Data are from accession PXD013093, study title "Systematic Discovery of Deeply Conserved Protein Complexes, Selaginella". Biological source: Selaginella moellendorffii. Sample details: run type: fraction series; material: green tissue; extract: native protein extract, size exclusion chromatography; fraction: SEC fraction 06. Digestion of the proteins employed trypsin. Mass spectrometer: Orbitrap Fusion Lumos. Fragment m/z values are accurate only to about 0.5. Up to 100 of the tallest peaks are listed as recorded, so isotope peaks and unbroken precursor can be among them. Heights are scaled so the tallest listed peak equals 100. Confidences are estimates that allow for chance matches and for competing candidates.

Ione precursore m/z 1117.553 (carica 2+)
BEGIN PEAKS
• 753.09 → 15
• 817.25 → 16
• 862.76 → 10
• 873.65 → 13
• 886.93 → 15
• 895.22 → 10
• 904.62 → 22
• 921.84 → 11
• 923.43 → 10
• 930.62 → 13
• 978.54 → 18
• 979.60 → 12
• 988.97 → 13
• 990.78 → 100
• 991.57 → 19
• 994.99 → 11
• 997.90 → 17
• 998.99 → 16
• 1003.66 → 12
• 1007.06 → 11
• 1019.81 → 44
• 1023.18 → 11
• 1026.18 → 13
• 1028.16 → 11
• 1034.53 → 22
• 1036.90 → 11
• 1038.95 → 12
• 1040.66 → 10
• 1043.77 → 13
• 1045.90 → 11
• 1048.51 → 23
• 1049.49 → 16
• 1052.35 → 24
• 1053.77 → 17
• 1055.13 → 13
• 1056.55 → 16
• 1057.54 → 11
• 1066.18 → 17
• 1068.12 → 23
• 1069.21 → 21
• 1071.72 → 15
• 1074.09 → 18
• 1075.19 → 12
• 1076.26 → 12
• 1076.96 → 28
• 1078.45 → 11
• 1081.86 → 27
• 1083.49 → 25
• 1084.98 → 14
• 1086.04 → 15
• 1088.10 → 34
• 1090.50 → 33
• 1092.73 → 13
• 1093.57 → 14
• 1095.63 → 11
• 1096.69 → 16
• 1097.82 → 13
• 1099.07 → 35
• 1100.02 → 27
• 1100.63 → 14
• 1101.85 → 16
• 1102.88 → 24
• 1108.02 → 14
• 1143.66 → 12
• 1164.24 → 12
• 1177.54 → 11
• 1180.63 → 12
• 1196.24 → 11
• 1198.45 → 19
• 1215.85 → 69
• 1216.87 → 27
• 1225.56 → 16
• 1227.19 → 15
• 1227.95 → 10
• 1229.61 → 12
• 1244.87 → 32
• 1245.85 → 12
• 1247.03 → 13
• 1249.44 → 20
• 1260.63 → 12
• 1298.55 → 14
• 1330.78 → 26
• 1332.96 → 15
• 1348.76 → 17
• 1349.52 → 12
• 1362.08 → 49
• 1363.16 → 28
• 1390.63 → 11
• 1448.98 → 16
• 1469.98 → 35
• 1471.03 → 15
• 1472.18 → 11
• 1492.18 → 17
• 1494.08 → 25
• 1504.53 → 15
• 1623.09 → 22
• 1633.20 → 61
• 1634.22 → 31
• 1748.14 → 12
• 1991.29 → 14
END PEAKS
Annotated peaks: 990.78 = y10, 1215.85 = y12 +PQ, 1330.78 = y13 +D, 1494.08 = y14 +Y, 1623.09 = y15 +E, 904.62 = b8, 1019.81 = b9 +D, 1244.87 = b11 +PQ, 1216.87 = y12 isotope, 1245.85 = b11 isotope
Likeliest peptide: AVQLSIEYDPQPPFDSGSVGK 90%
Elemental formula: C100H152N24O34 | Calculated mass: 2233.0903 Da | Matched intensity: 20% | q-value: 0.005 | Protein match: DJ-1/PfpI domain-containing protein (SELMODRAFT_271053, D8RSI9) | Species: Selaginella moellendorffii | Observed mass: 2233.091 Da